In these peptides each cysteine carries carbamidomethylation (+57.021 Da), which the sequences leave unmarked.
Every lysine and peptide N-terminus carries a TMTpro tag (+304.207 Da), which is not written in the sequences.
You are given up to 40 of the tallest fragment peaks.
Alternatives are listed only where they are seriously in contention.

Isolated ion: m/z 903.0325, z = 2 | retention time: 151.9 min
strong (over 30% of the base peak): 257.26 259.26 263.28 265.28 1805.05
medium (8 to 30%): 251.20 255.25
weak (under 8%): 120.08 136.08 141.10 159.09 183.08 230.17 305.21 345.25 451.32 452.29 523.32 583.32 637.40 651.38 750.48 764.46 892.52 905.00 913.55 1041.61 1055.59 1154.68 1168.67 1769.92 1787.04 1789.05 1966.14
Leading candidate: FAQLQYLWK - 90%
Mods: only the fixed ones | Mass error: -1.6 ppm | Bond coverage: 8 of 8 | Measured neutral mass: 1804.050 Da | Order not shown by the fragments: none
Assigned peaks: 120.08 = F immonium, 136.08 = Y immonium, 159.09 = W immonium, 305.21 = whole tag, 451.32 = y1+, 452.29 = b1+, 523.32 = b2+, 637.40 = y2+, 651.38 = b3+, 750.48 = y3+, 764.46 = b4+, 892.52 = b5+, 913.55 = y4+, 1041.61 = y5+, 1055.59 = b6+, 1154.68 = y6+, 1168.67 = b7+, 1805.05 = precursor+

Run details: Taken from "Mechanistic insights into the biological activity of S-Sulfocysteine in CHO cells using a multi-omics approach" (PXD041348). The sample was taken from Cricetulus griseus. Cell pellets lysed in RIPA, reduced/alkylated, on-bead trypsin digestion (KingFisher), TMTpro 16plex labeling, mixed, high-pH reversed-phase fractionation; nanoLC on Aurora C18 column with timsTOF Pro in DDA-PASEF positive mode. Sample details: run type: fraction series; strain: CHO-K1 GS; material: cells; extract: tryptic peptides, high pH reversed-phase fraction; fraction: fraction 4. The proteins were cleaved with trypsin. Tandem mass spectra were obtained on timsTOF Pro.